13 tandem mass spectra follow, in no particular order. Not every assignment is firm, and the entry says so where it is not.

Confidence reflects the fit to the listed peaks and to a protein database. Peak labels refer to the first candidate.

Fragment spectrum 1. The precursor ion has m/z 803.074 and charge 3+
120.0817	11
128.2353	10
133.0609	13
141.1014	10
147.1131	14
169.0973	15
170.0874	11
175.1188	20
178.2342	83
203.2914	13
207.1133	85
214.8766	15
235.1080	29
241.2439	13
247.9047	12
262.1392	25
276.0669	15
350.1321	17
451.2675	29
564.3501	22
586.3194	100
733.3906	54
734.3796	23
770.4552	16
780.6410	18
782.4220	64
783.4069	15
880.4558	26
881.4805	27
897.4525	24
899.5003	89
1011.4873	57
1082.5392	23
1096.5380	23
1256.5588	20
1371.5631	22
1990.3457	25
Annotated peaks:
175.1188  y1 +R
451.2675  y3 +YL
564.3501  y4 +I
782.4220  y6 +SM
897.4525  y7 +D
1011.4873  y8 +N
1082.5392  y9 +A
770.4552  b6
899.5003  b7 +E
881.4805  b7-18
Ranked matches:
1) KQIWTLEPASGNANDSMIYLR 0.90
Chemical formula: C106H167N29O33S
Observed mass: 2406.200 Da

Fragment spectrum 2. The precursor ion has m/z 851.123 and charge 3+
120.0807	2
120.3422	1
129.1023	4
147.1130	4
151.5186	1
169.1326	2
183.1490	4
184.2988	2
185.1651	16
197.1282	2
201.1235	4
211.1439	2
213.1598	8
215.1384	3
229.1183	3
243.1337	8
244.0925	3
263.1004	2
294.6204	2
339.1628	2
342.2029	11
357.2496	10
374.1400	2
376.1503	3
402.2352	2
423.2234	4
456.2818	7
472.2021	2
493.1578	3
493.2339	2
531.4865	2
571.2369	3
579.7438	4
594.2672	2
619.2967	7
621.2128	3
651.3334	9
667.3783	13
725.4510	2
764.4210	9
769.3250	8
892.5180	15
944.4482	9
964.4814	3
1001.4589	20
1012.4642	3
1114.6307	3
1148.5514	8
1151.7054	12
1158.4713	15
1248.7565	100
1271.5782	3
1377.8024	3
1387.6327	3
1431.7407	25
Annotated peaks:
147.1130  y1 +K
357.2496  y3 +PI
1151.7054  y10
1248.7565  y11 +P
1377.8024  y12 +E
213.1598  b2 +VI
342.2029  b3 +E
129.1023  y1-18
185.1651  a2
169.1326  internal PV-28
183.1490  internal PI-28
197.1282  internal PV
201.1235  internal EV-28
211.1439  internal PI
215.1384  internal IE-28
229.1183  internal EV
243.1337  internal IE
244.0925  internal QD
423.2234  internal EPPV
472.2021  internal EVQD
493.1578  internal DFDD
651.3334  internal PPVEVE
120.0807  imm. F
Ranked matches:
1) VIEVQDFDDLEPPVEVELKPIK 0.90
Chemical formula: C117H187N25O38
Observed mass: 2550.347 Da

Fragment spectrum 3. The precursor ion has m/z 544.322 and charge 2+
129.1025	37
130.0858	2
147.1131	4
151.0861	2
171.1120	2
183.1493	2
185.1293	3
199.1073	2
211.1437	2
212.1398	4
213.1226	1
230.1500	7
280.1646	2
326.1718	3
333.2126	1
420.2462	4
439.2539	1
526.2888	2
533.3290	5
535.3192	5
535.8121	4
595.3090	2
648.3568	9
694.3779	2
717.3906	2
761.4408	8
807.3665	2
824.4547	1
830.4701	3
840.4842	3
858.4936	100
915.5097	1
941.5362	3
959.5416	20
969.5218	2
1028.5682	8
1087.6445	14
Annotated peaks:
147.1131  y1 +K
333.2126  y3 +SV
420.2462  y4 +S
533.3290  y5 +L
648.3568  y6 +D
761.4408  y7 +L
858.4936  y8 +P
959.5416  y9 +T
230.1500  b2 +KT
941.5362  b9
129.1025  y1-18
130.0858  y1-17
840.4842  y8-18
212.1398  b2-18
213.1226  b2-17
824.4547  b8-18
535.3192  precursor-18^2
535.8121  precursor-17^2
171.1120  internal TP-28
183.1493  internal PL-28
199.1073  internal TP
211.1437  internal PL
326.1718  internal PLD
439.2539  internal PLDL
526.2888  internal PLDLS
Ranked matches:
1) KTPLDLSSVK 0.99
Chemical formula: C48H86N12O16
Observed mass: 1086.629 Da

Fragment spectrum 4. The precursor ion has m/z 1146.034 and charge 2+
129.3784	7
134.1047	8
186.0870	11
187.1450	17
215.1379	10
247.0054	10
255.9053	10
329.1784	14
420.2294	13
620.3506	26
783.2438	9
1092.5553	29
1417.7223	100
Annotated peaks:
420.2294  y3 +C[Carbamidomethyl]IK
620.3506  y5 +SL
1092.5553  y9
1417.7223  y12 +PEV
215.1379  b2 +TL
329.1784  b3 +N
187.1450  a2
186.0870  internal NA
Ranked matches:
1) TLNADDEDPEVTEIESLC[Carbamidomethyl]IK 0.90
Chemical formula: C95H155N23O40S
Observed mass: 2290.053 Da

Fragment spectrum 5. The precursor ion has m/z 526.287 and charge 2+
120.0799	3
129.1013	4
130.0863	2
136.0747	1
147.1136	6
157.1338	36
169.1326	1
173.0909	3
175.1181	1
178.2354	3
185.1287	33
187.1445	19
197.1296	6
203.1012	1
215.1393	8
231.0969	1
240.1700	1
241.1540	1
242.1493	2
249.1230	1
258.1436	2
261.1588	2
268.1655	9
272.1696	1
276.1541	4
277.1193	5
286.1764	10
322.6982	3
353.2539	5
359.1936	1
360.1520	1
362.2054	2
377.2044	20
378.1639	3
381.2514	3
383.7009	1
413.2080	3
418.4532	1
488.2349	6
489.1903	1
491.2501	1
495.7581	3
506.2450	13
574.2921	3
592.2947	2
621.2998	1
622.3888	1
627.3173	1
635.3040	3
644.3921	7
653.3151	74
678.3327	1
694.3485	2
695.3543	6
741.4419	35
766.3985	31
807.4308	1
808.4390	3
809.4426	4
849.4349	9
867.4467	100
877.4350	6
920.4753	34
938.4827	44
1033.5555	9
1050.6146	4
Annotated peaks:
147.1136  y1 +K
276.1541  y2 +E
377.2044  y3 +T
506.2450  y4 +E
653.3151  y5 +F
766.3985  y6 +L
383.7009  y6^2
867.4467  y7 +T
938.4827  y8 +A
185.1287  b2 +LA
286.1764  b3 +T
129.1013  y1-18
130.0863  y1-17
258.1436  y2-18
359.1936  y3-18
488.2349  y4-18
635.3040  y5-18
849.4349  y7-18
920.4753  y8-18
268.1655  b3-18
381.2514  b4-18
157.1338  a2
173.0909  internal AT
187.1445  internal TL-28
197.1296  internal TL-18
203.1012  internal ET-28
215.1393  internal TL
231.0969  internal ET
249.1230  internal FE-28
261.1588  internal LF
277.1193  internal FE
362.2054  internal TLF
378.1639  internal FET
491.2501  internal TLFE
120.0799  imm. F
Ranked matches:
1) LATLFETEK 0.99
Chemical formula: C48H78N10O16
Observed mass: 1050.559 Da

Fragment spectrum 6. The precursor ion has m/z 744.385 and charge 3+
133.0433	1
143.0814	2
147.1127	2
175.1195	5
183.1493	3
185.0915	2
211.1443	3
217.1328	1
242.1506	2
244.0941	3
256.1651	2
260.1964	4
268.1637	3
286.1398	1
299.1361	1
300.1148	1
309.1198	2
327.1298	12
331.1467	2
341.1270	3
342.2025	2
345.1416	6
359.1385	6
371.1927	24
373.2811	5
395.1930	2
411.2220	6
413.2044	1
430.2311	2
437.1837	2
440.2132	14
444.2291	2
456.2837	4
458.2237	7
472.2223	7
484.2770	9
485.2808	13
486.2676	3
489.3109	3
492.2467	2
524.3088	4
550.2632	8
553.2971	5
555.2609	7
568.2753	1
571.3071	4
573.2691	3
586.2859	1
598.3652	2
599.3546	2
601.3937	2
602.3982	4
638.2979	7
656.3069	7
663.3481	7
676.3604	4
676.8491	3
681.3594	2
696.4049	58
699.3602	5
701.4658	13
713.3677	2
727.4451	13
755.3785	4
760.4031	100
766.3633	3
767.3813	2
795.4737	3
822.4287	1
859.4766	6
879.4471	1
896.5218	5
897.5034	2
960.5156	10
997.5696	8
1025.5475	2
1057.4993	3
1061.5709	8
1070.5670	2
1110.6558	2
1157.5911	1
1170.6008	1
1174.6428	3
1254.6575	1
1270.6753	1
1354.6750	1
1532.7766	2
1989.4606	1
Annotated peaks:
175.1195  y1 +R
437.1837  y3 +M[Oxidation]D
550.2632  y4 +I
663.3481  y5 +L
760.4031  y6 +P
859.4766  y7 +V
430.2311  y7^2
960.5156  y8 +T
1061.5709  y9 +T
1174.6428  y10 +I
1532.7766  y13 +PTC[Carbamidomethyl]
244.0941  b3 +GDA
345.1416  b4 +T
458.2237  b5 +I
571.3071  b6 +L
699.3602  b7 +Q
1057.4993  b10 +PTC[Carbamidomethyl]
1170.6008  b11 +I
486.2676  y4-64
599.3546  y5-64
696.4049  y6-64
795.4737  y7-64
896.5218  y8-64
997.5696  y9-64
1110.6558  y10-64
1270.6753  y11-64
327.1298  b4-18
440.2132  b5-18
553.2971  b6-18
681.3594  b7-18
879.4471  b9-18
1354.6750  b13-18
183.1493  internal PL-28
211.1443  internal PL
242.1506  internal LQ
341.1270  internal PTC[Carbamidomethyl]-18
359.1385  internal PTC[Carbamidomethyl]
456.2837  internal TILQ
472.2223  internal PTC[Carbamidomethyl]I
573.2691  internal PTC[Carbamidomethyl]IT
586.2859  internal PLIM[Oxidation]D
133.0433  imm. C(cam)
Ranked matches:
1) GDATILQPTC[Carbamidomethyl]ITTVPLIM[Oxidation]DR 0.99
Chemical formula: C95H163N25O32S2
Observed mass: 2230.133 Da

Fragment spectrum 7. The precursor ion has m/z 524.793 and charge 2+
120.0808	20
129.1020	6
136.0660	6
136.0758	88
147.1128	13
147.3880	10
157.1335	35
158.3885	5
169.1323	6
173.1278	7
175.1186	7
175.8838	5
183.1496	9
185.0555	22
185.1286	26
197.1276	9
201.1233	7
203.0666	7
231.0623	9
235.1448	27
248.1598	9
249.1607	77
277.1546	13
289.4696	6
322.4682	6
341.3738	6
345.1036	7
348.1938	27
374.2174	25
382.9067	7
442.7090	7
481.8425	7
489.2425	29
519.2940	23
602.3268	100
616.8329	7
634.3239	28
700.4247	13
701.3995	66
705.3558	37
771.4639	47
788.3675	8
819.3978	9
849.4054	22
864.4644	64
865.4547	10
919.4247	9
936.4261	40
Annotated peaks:
175.1186  y1 +R
374.2174  y4 +AAG
489.2425  y5 +D
602.3268  y6 +L
701.3995  y7 +V
864.4644  y8 +Y
185.1286  b2 +AL
348.1938  b3 +Y
157.1335  a2
249.1607  internal LY-28
277.1546  internal LY
136.0758  imm. Y
Ranked matches:
1) ALYVLDAAGR 0.99
Chemical formula: C47H77N13O14
Observed mass: 1047.571 Da

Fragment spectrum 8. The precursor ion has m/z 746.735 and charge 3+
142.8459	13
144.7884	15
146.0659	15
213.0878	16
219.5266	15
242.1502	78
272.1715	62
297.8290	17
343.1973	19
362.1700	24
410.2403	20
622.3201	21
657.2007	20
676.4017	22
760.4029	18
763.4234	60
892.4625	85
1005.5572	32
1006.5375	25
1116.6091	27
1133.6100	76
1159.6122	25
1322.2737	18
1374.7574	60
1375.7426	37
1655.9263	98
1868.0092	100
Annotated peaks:
272.1715  y2 +PR
676.4017  y6
763.4234  y7 +S
892.4625  y8 +E
1005.5572  y9 +I
1133.6100  y10 +Q
1374.7574  y12 +QI
1655.9263  y15 +PLA
1868.0092  y17 +PD
242.1502  b3 +AGL
213.0878  internal PD
410.2403  internal PLAQ
622.3201  internal PDPLAQ
Ranked matches:
1) AGLEPDPLAQIQIESGPLHPR 0.99
Chemical formula: C99H160N28O31
Observed mass: 2237.183 Da

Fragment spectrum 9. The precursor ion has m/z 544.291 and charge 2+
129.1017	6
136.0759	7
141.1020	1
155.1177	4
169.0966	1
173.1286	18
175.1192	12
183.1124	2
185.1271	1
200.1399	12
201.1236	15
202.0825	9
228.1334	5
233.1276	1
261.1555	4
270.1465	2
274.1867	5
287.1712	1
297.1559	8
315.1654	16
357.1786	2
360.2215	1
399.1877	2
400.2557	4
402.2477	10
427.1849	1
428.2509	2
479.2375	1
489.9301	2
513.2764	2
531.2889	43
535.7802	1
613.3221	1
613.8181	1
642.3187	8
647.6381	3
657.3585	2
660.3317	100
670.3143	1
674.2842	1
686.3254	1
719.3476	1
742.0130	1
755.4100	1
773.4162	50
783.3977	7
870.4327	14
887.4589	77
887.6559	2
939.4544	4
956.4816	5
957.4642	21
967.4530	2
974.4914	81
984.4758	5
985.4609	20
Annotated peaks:
175.1192  y1 +R
274.1867  y2 +V
402.2477  y3 +Q
531.2889  y4 +E
660.3317  y5 +E
773.4162  y6 +L
887.4589  y7 +N
974.4914  y8 +S
201.1236  b2 +LS
315.1654  b3 +N
428.2509  b4 +L
513.2764  y4-18
642.3187  y5-18
755.4100  y6-18
870.4327  y7-17
956.4816  y8-18
957.4642  y8-17
479.2375  y8-17^2
183.1124  b2-18
297.1559  b3-18
173.1286  a2
287.1712  a3
400.2557  a4
535.7802  precursor-17^2
200.1399  internal NL-28
202.0825  internal SN
228.1334  internal NL
357.1786  internal NLE
Ranked matches:
1) LSNLEEQVR 0.99
Chemical formula: C45H78N14O17
Observed mass: 1086.567 Da

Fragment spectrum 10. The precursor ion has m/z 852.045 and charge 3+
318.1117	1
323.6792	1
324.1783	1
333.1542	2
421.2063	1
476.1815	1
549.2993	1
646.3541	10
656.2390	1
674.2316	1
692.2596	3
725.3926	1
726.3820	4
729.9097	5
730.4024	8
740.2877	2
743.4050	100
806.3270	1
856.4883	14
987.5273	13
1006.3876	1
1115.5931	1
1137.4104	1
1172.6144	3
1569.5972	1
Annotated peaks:
646.3541  y6
323.6792  y6^2
743.4050  y7 +P
725.3926  y7-18
726.3820  y7-17
Ranked matches:
1) SFESPDTWEHYPM[Oxidation]TSPALGETR 0.60
2) another sequence or form 0.40
Observed mass: 2553.113 Da

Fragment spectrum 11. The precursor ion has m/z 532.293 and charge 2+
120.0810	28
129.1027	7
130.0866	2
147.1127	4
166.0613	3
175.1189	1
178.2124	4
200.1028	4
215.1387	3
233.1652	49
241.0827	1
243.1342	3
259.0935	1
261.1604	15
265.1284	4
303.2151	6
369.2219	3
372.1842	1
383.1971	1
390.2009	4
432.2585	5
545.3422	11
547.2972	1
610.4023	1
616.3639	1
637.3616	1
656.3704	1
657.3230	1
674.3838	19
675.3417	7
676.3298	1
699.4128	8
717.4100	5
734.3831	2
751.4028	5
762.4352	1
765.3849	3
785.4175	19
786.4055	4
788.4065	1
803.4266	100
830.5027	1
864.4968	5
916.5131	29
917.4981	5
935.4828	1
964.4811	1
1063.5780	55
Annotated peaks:
147.1127  y1 +K
303.2151  y2 +R
432.2585  y3 +E
545.3422  y4 +L
674.3838  y5 +E
803.4266  y6 +E
916.5131  y7 +L
261.1604  b2 +FL
390.2009  b3 +E
129.1027  y1-18
130.0866  y1-17
656.3704  y5-18
785.4175  y6-18
786.4055  y6-17
233.1652  a2
1063.5780  precursor
215.1387  internal LE-28
241.0827  internal EE-18
243.1342  internal LE
259.0935  internal EE
120.0810  imm. F
Ranked matches:
1) FLEELERK 0.99
Chemical formula: C48H78N12O15
Observed mass: 1062.571 Da

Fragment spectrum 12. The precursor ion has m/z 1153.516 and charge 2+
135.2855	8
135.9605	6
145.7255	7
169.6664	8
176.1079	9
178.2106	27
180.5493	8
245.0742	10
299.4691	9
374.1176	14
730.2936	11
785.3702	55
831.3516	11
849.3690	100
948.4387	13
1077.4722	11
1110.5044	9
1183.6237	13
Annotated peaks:
849.3690  y7
948.4387  y8 +V
1077.4722  y9 +E
245.0742  b2 +ED
374.1176  b3 +E
730.2936  b7
785.3702  y7-64
831.3516  y7-18
Ranked matches:
1) EDEVGAEELSAVEVPDDM[Oxidation]VEK 0.90
Chemical formula: C95H152N22O42S
Observed mass: 2305.017 Da

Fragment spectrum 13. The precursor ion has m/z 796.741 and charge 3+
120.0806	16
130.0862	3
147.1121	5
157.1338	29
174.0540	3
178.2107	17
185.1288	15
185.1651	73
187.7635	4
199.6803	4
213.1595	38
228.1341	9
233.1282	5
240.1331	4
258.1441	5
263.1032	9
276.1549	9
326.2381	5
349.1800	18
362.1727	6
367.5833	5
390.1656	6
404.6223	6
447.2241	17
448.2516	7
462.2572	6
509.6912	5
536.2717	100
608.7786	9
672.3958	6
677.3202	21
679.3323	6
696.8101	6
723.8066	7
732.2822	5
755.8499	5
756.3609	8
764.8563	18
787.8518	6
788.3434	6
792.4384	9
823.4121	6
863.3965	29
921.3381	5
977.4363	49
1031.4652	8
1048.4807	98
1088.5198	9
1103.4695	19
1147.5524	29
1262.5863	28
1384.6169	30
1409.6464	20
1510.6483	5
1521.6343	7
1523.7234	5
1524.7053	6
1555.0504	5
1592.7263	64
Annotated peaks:
147.1121  y1 +K
276.1549  y2 +E
536.2717  y4 +PY
823.4121  y7 +STV
1384.6169  y12
1088.5198  y19^2
213.1595  b2 +LV
326.2381  b3 +L
130.0862  y1-17
258.1441  y2-18
185.1651  a2
390.1656  internal PYE
120.0806  imm. F
Ranked matches:
1) LVLNLTNVHPDDSFSTVPYEK 0.90
Chemical formula: C108H166N26O35
Observed mass: 2387.201 Da

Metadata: Species listed for the study: Spodoptera frugiperda and Trichoplusia ni. Enzyme: trypsin. Multiply charged fragments may be listed at their singly charged m/z, since the data were charge-deconvoluted.